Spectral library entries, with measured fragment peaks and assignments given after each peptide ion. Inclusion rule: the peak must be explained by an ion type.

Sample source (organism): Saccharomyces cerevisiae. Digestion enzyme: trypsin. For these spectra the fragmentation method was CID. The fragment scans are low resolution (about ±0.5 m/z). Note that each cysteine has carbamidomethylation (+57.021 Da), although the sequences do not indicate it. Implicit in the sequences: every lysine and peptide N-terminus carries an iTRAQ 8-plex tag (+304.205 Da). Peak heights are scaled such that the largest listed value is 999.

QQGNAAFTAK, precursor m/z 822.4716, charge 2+
405.19 189 a1
451.17 999 y1
522.25 592 y2
561.21 556 b2
618.29 274 b3
732.23 397 b4
770.33 881 y4
775.38 93 a5
803.23 485 b5
804.32 152 b5 M+1
813.41 922 parent-H2O 2+
874.32 410 b6
912.53 417 y6
1021.45 584 b7
1083.67 690 y8
1175.57 160 b9-H2O
1176.55 226 b9-NH3
1193.57 690 b9
1194.41 184 b9 M+1
1211.57 908 y9
Confidence in the match: secure, 99%

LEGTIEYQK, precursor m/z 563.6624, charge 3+
290.14 132 y2 2+
371.66 535 y3 2+
400.78 172 b5-H2O 2+
409.74 198 b5 2+
418.07 33 b1
436.24 167 y4 2+
451.23 999 y1
452.26 95 y1 M+1
465.25 38 b6-H2O 2+
474.27 602 b6 2+
492.78 29 y5 2+
546.88 51 b7-H2O 2+
555.76 463 b7 2+
557.61 137 parent-H2O 3+
579.26 675 y2
580.34 94 y2 M+1
610.81 27 b8-H2O 2+
619.78 292 b8 2+
687.31 35 b4-H2O
705.28 106 b4
706.26 10 b4 M+1
725.31 37 y3-NH3
742.48 170 y3
818.59 296 b5
871.30 35 y4
947.50 719 b6
948.49 128 b6 M+1
966.52 20 y5-H2O
967.46 16 y5-H2O M+1
1110.57 83 b7
1111.66 30 b7 M+1
Confidence in the match: secure, 99%